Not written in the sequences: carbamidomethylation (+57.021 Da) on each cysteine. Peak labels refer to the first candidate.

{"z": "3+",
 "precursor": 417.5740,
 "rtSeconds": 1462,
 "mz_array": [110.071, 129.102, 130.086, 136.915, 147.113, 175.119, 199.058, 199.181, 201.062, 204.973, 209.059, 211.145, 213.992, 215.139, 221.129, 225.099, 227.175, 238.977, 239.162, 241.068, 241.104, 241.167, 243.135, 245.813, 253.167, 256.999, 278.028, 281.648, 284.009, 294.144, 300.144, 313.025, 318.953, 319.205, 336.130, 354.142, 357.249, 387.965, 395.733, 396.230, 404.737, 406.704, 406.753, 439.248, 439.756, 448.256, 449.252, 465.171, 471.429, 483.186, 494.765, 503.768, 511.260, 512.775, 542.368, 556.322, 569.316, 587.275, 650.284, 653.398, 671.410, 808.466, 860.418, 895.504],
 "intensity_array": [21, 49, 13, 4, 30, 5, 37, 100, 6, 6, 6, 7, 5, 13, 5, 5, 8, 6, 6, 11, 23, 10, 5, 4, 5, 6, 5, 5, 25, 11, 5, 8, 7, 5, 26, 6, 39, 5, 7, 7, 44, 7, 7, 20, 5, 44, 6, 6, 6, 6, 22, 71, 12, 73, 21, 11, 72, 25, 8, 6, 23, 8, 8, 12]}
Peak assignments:
| m/z | ion |
|---|---|
| 147.11 | y1 |
| 357.25 | y3 |
| 542.37 | y5 |
| 671.41 | y6 |
| 808.47 | y7 |
| 404.74 | y7++ |
| 895.50 | y8 |
| 448.26 | y8++ |
| 512.78 | y9++ |
| 569.32 | y10++ |
| 227.18 | b2 |
| 129.10 | y1-H2O |
| 130.09 | y1-NH3 |
| 653.40 | y6-H2O |
| 395.73 | y7-H2O++ |
| 396.23 | y7-NH3++ |
| 439.25 | y8-H2O++ |
| 503.77 | y9-H2O++ |
| 199.18 | a2 |
| 211.15 | PL internal |
| 215.14 | IE-CO internal |
| 225.10 | SH internal |
| 243.14 | IE internal |
| 336.13 | ESH-H2O internal |
| 354.14 | ESH internal |
| 483.19 | ESHE internal |
| 110.07 | H immonium |
Interpretation: LIESHEGKPLK (confidence 0.99)
Modifications: none
Molecular formula: C56H95N15O17
Calculated monoisotopic mass: 1249.7030 Da
Intensity explained: 68%
Cleavages seen: 8 of 10
Source protein: Golgi reassembly-stacking protein 1 (GORASP1, Q9BQQ3)
Species: Homo sapiens
Measured neutral mass: 1249.700 Da
Order not fixed by the main ion series: G7-K8, P9-L10

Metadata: The sample under study is from Homo sapiens. Fragmentation: HCD.